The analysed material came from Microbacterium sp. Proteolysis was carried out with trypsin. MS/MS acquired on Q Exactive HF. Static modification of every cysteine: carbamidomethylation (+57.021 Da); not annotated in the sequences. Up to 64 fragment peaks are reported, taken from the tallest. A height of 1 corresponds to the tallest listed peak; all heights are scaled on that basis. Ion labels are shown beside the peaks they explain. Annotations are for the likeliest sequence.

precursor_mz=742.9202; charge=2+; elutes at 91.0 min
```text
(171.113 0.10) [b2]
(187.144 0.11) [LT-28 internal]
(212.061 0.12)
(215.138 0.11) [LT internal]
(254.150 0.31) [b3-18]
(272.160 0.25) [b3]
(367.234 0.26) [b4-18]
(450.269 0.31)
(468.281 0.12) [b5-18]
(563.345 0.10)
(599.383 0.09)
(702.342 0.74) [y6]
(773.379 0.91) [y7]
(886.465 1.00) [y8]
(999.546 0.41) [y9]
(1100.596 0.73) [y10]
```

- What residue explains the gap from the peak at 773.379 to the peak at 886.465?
  For a gap of 113.086, the match is leucine or isoleucine (L/I), with residue mass 113.084.

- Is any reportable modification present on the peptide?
  No, none to report.

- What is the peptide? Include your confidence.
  {"GLTITILAPEEATR": "99%"}

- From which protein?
  Isocitrate dehydrogenase [NADP] (MLI01_13220, A0A4Y4B897, Microbacterium maritypicum), residues 511 to 524 (other genes whose proteins hold it: 3).

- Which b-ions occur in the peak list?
  b2 and b3.

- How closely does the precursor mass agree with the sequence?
  Theoretical m/z = 742.9196, thus error = +0.8 ppm.

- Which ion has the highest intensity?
  The peak at m/z 886.465 comes from y8, that is, the last 8 residues (LAPEEATR), charge 1+.